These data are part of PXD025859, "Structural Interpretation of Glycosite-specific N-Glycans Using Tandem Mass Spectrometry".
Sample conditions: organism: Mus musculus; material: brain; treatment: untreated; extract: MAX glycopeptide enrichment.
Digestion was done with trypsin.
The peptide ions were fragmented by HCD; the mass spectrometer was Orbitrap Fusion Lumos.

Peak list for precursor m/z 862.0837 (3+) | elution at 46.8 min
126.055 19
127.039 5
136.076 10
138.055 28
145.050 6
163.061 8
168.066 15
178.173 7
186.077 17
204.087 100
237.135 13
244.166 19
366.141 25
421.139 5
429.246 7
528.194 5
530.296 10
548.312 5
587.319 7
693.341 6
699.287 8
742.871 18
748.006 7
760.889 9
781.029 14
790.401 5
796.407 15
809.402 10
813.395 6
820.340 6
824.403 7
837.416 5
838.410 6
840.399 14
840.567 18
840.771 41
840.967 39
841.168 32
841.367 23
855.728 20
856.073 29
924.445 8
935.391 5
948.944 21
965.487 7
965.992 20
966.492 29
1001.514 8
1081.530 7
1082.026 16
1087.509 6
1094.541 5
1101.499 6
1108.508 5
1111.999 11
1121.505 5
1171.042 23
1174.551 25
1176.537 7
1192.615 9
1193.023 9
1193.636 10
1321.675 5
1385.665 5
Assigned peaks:
244.17 → y2 +PK
1094.54 → y19^2+
1174.55 → y20^2+ +C[Carbamidomethyl]
237.14 → b2 +HV
1121.51 → b19^2+
1171.04 → b20^2+ +V
856.07 → precursor-18^3+
136.08 → imm. Y
Candidate: HVC[Carbamidomethyl]DEEEVEGHHTIYIGVHVPK
Conf.: 60%
Not ruled out: none
Neutral mass: 2583.229 Da